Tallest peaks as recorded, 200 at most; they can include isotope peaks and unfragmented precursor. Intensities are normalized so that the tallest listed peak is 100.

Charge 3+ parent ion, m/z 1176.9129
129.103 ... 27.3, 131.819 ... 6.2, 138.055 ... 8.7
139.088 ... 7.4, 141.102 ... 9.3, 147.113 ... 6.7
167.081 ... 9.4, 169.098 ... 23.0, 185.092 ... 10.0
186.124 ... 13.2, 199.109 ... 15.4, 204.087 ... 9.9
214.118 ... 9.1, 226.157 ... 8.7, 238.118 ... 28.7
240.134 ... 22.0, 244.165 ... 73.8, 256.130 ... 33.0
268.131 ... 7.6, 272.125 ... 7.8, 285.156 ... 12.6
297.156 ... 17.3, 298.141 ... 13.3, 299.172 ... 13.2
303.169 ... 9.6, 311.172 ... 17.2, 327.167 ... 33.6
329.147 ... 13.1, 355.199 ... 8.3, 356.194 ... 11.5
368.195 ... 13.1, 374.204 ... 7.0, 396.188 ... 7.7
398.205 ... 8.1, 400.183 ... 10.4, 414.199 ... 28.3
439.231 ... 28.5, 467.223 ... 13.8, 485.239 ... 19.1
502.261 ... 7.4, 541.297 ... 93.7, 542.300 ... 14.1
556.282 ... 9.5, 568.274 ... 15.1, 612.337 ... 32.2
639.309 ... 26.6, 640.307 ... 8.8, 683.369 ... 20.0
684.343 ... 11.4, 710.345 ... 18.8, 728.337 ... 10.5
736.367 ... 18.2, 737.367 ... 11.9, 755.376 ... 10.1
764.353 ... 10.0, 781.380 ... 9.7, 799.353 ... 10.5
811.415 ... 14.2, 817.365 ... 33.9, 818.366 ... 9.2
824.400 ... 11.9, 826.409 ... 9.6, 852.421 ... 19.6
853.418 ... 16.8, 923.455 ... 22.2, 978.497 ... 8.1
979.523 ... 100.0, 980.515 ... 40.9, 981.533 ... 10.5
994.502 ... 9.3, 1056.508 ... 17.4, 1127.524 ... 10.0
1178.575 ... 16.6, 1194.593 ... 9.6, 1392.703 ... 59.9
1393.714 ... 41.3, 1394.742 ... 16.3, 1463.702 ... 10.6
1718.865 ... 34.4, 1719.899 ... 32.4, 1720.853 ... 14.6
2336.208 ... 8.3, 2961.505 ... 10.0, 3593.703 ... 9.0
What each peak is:
* 147.113 = y1
* 244.165 = y2
* 541.297 = y5
* 612.337 = y6
* 683.369 = y7
* 811.415 = y9
* 979.523 = y11
* 1194.593 = y13
* 1392.703 = y15
* 1718.865 = y19
* 502.261 = b5
* 817.365 = b8
* 1056.508 = b11
* 1127.524 = b12
* 728.337 = b16^2+
* 129.103 = y1-H2O
* 226.157 = y2-H2O
* 355.199 = y3-H2O
* 256.130 = b3-NH3
* 485.239 = b5-NH3
* 799.353 = b8-H2O
* 400.183 = b8-H2O^2+
* 141.102 = AP-CO internal
* 167.081 = PS-H2O internal
* 169.098 = AP internal
* 185.092 = PS internal
* 186.124 = GK internal
* 199.109 = PT internal
* 214.118 = NV internal
* 240.134 = APA internal
* 272.125 = AEA internal
* 285.156 = ANV internal
* 297.156 = QPA internal
* 298.141 = PAE internal
* 311.172 = APAA internal
* 327.167 = APSA internal
* 329.147 = AGAE internal
* 356.194 = AANV internal
* 414.199 = PTSQ internal
* 439.231 = PAAAGA internal
* 542.300 = y5 isotope
* 818.366 = b8 isotope
* 1393.714 = y15 isotope
Candidate: SGKQTEDAPAAAGAEAANVAPSAAPTSQPAGAAAPAEPK
Probability correct: 85%
Alternative assignments: none close
Modified residues: none | Elemental formula: C148H238N44O56 | Theoretical neutral mass: 3527.7128 Da | Bond coverage: 15 of 38 | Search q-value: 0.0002 | Neutral mass: 3527.717 Da | Stretches of unproven order: S1-T5, E6-A8, P9-A11, G13-A16, A17-A20, P21-A24, P25-T26, S27-Q28, P29-A30, G31-A32, P35-E37

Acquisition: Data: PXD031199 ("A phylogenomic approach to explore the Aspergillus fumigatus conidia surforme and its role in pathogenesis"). Trypsin shaving of the conidial surface of four Aspergillus species (A. fumigatus, A. fischeri, A. oerlinghausenensis, A. lentulus) in resting and swollen (4 h germinated) conidia. The aim is to find surface proteins unique to A. fumigatus. Three biological replicates per species. The peptides come from proteins digested with trypsin. Acquisition was done on Q Exactive HF.